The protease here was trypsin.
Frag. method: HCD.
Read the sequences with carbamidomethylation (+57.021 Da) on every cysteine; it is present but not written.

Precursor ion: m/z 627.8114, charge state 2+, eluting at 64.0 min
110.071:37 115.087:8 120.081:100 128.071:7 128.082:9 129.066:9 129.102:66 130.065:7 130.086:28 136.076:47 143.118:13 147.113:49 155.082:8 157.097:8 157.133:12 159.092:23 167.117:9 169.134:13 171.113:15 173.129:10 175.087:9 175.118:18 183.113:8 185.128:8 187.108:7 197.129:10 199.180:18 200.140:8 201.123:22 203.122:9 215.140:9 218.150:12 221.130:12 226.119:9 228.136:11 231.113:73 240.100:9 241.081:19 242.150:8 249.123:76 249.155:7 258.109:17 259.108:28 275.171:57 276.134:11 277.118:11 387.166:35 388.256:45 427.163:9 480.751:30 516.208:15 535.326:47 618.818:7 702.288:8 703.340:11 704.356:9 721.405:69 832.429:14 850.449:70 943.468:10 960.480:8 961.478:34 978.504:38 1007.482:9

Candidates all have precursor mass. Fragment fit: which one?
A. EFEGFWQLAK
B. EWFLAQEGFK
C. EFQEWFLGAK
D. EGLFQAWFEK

Answer: C, EFQEWFLGAK. A count of matched b and y ions gives 4 for A, 1 for B, 9 for C and 1 for D.

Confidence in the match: 0.99
Peak annotations: {"120.081": "F immonium", "249.123": "a2", "850.449": "y7", "721.405": "y6", "129.102": "y1-H2O", "275.171": "y3", "147.113": "y1", "535.326": "y5", "388.256": "y4", "978.504": "y8", "387.166": "b3-H2O", "961.478": "y8-NH3", "480.751": "y8-H2O++", "259.108": "b2-H2O", "130.086": "y1-NH3", "159.092": "W immonium", "201.123": "y2-NH3", "258.109": "internal QE", "171.113": "internal LG", "516.208": "b4-H2O", "832.429": "y7-H2O", "143.118": "internal LG-CO", "218.150": "y2", "277.118": "b2", "276.134": "internal FQ", "240.100": "internal QE-H2O", "129.066": "internal GA", "242.150": "internal LGA", "200.140": "y2-H2O", "702.288": "b5-H2O"}